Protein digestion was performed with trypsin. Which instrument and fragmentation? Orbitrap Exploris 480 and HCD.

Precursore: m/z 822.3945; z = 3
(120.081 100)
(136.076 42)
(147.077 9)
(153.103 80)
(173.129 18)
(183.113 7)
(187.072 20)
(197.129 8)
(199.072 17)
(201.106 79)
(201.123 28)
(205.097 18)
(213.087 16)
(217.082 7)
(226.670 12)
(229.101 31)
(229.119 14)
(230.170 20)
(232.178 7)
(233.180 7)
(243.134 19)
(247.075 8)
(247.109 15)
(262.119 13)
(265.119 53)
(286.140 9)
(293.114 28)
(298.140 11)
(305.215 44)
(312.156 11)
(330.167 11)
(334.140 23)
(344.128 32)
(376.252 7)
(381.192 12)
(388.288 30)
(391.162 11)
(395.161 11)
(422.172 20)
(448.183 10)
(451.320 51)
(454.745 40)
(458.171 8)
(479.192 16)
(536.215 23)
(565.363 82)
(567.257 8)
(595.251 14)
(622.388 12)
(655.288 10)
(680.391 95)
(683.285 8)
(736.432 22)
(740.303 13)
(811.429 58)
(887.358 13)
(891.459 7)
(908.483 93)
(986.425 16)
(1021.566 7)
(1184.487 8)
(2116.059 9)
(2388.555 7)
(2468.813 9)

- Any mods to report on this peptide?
  Yes, modified as follows: a TMTpro tag on K19.

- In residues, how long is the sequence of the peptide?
  It contains 19 residues.

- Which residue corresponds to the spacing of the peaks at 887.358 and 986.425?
  gap=99.067; residue=valine (V); residue mass=99.068

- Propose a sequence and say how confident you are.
  #1 EYFGGFGEVESIELPMDNK[+304.2071] - 0.99

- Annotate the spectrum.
  120.081 immonium F
680.391 y3
908.483 y5
565.363 y2
201.106 internal-PM-CO
811.429 y4
265.119 a2
451.320 y1
305.215 tag ion
136.076 immonium Y
454.745 y5 2+
344.128 internal-PMD
229.101 internal-PM
201.123 internal-SI
293.114 b2
334.140 internal-FGE
536.215 b5-H2O
422.172 b3-H2O
187.072 internal-GE
243.134 internal-IE
205.097 internal-FG
173.129 internal-SI-CO
199.072 internal-ES-H2O
479.192 b4-H2O
986.425 b9
229.119 internal-EV
262.119 internal-FGG
740.303 b7-H2O
887.358 b8
391.162 internal-GFGE
330.167 internal-ESI
312.156 internal-ESI-H2O
286.140 internal-GEV
458.171 internal-PMDN
247.075 internal-MD
1184.487 b11-H2O
683.285 b6-H2O
183.113 internal-SI-H2O
891.459 y5-NH3
217.082 internal-ES
1021.566 y6

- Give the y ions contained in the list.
  y1, y2, y3, y4, y5 and y6.

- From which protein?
  Heterogeneous nuclear ribonucleoprotein D0 (HNRNPD, Q14103), residues 200 to 218.

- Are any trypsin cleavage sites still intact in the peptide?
  None.

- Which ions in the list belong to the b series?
  b2, b8 and b9.